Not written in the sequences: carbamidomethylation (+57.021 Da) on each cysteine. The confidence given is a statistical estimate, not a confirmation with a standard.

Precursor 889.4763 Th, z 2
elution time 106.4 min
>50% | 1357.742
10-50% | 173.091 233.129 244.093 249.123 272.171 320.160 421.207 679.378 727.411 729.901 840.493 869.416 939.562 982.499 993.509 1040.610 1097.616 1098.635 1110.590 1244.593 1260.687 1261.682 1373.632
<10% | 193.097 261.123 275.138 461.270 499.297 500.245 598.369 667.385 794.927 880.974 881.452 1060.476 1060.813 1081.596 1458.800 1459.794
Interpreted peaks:
173.091 b2
233.129 PY-CO internal
249.123 FT internal
261.123 PY internal
272.171 y2
320.160 b3
421.207 b4
499.297 y4
500.245 b5-H2O
598.369 y5
679.378 y12²⁺
727.411 y6
729.901 y13²⁺
794.927 y14-NH3²⁺
840.493 y7
880.974 parent-NH3²⁺
939.562 y8
1040.610 y9
1097.616 y10
1260.687 y11
1261.682 y11 iso1
1357.742 y12
1458.800 y13
1459.794 y13 iso1
Match: TAFTPYGTVLEVNIPR - firm
Modifications: none; Chemical formula: C82H128N20O24; Error: -1.7 ppm; Backbone bonds with an ion: 12 of 15; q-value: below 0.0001; Precursor neutral mass: 1776.938 Da
Likely interfering peptide: DAGYEFDICFTSVQK/2 at m/z 890.39, with b3 244.093, y4 461.270, y7 869.416, y8 982.499, y10 1244.593, y11 1373.632

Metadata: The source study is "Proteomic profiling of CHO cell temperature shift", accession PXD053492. Species sampled: Cricetulus griseus. Experimental condition: strain: CHO-K1 (monoclonal antibody producing); material: cells; medium: SFM-II; treatment: 37 °C (no shift). The proteins were cleaved with trypsin. How were the spectra acquired? On Orbitrap Eclipse, using HCD.